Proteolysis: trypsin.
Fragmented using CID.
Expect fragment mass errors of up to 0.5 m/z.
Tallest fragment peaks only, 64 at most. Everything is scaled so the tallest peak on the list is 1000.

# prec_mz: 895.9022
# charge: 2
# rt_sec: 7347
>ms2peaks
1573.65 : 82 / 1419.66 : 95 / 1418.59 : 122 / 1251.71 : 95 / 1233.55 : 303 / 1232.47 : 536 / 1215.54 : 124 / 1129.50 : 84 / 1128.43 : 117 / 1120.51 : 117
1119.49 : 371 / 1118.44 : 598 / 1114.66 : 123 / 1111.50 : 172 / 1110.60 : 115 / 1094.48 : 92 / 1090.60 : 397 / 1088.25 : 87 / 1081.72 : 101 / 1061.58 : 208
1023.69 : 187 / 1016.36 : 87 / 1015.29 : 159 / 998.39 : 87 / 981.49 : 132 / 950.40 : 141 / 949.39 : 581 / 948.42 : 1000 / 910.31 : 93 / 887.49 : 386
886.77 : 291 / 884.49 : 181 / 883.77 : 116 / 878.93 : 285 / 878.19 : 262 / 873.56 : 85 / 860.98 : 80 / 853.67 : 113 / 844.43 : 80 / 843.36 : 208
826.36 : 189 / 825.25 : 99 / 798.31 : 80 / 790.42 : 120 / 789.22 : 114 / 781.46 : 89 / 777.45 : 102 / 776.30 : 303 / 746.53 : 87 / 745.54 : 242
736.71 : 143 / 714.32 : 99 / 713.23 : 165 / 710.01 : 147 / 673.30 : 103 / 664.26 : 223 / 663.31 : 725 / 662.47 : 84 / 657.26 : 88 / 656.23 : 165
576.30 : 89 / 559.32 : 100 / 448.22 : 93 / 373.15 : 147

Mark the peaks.
448.22,y4
576.30,y5
663.31,y6
776.30,y7
948.42,y9
1061.58,y10
1118.44,y11
1232.47,y12
1418.59,y13
710.01,y13++
745.54,y14++
373.15,b3
673.30,b5
843.36,b7
1015.29,b9
1128.43,b10
1215.54,b11
1573.65,b14
656.23,b5-NH3
713.23,b6-NH3
825.25,b7-H2O
826.36,b7-NH3
998.39,b9-NH3
1110.60,b10-H2O
1111.50,b10-NH3
559.32,b4 or y5-NH3
886.77,prec-H2O++
657.26,b5-NH3 M+1
664.26,y6 M+1
714.32,b6-NH3 M+1
777.45,y7 M+1
844.43,b7 M+1
949.39,y9 M+1
1016.36,b9 M+1
1119.49,y11 M+1
1129.50,b10 M+1
1233.55,y12 M+1
1419.66,y13 M+1

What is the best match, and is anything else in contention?
WDAWNGLGDISQDDAK
ID confidence: very strong, 99%

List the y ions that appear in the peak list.
y4, y5, y6, y7, y9, y10, y11, y12, y13 and y14.

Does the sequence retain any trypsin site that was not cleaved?
None.

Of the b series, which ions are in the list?
b3, b5, b7, b9, b10, b11 and b14.

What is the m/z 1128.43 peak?
m/z 1128.43 is assigned as b10, that is, the first 10 residues (WDAWNGLGDI), charge 1+.